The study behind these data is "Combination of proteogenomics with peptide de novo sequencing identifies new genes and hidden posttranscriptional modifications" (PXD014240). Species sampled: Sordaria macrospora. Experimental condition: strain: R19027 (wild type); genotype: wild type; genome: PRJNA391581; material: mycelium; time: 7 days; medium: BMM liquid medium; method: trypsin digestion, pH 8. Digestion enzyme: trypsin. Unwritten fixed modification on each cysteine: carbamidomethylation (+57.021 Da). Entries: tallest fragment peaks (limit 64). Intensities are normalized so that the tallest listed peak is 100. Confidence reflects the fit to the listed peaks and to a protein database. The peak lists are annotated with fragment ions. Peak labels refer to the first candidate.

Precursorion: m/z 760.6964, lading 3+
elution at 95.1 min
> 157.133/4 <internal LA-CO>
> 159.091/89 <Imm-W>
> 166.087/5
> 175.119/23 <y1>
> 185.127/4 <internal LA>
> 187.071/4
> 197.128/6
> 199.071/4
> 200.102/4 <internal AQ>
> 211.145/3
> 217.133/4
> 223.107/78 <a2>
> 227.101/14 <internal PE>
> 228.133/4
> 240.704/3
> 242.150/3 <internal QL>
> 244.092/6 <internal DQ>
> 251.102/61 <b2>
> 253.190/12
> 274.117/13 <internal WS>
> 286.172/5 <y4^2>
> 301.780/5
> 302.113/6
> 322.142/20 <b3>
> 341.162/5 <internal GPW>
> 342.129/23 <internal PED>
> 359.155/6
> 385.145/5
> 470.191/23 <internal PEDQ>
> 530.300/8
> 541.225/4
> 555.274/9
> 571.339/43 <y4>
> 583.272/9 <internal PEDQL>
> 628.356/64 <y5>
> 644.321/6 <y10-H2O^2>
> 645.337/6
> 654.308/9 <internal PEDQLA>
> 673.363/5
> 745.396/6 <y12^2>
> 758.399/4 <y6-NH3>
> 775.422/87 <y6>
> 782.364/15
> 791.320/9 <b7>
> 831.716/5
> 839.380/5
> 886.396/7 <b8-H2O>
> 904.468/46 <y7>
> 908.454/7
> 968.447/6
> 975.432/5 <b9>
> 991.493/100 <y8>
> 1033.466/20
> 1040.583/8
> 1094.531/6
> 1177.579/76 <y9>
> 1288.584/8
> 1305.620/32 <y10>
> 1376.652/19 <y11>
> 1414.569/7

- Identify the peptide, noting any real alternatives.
  SYAPEDQLAQWSEFGPWLR, 99%

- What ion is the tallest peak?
  The peak at m/z 991.493 is y8: the last 8 residues (SEFGPWLR), charge 1+.